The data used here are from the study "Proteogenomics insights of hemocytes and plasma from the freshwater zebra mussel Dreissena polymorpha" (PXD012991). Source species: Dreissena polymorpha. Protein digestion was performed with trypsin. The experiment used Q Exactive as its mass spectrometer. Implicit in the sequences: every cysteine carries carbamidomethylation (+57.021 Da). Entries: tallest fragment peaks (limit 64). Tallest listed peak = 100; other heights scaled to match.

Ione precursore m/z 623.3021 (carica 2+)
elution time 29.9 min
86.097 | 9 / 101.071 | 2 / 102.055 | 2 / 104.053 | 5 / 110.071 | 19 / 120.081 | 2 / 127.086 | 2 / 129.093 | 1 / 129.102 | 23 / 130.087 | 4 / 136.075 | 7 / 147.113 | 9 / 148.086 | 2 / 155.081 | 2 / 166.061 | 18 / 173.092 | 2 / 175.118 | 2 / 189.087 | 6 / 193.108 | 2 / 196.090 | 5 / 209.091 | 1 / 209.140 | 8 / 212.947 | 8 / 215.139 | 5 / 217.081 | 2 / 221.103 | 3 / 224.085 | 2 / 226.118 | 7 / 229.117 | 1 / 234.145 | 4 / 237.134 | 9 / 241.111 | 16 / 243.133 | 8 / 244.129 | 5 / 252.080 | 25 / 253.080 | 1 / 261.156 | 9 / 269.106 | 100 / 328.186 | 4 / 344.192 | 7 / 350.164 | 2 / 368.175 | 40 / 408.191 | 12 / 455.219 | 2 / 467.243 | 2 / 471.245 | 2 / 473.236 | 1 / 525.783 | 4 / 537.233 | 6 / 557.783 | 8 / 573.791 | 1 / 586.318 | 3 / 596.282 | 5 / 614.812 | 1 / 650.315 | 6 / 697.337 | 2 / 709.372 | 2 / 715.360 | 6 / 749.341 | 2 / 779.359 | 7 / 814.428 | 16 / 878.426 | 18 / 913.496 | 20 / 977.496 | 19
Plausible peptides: {"MHVVEIEM[Oxidation]NK": "99%"}
PTMs: oxidation on M8 | Calculated monoisotopic mass: 1244.5893 Da | Share of listed intensity explained: 78% | Source protein: Myosin motor domain-containing protein (DPMN_026642, A0A9D4RDQ0) | Protein positions: 747-756 | Residues the ladder does not order: none
Explained peaks:
86.097 → immonium L/I
102.055 → immonium E
104.053 → immonium M
110.071 → immonium H
129.102 → y1-H2O
130.087 → y1-NH3
147.113 → y1
209.140 → int(HV-CO)
215.139 → int(EI-CO)
229.117 → int(VE)
237.134 → int(HV)
241.111 → a2
243.133 → int(EI)
244.129 → y2-NH3
261.156 → y2
269.106 → b2
328.186 → int(VVE)
344.192 → y3-CH4SO
350.164 → b3-H2O
368.175 → b3
408.191 → y3
467.243 → b4
471.245 → int(VEIE)
473.236 → y4-CH4SO
525.783 → y9-CH4SO++
537.233 → y4
557.783 → y9++
586.318 → y5-CH4SO
596.282 → b5
650.315 → y5
709.372 → b6
715.360 → y6-CH4SO
779.359 → y6
814.428 → y7-CH4SO
878.426 → y7
913.496 → y8-CH4SO
977.496 → y8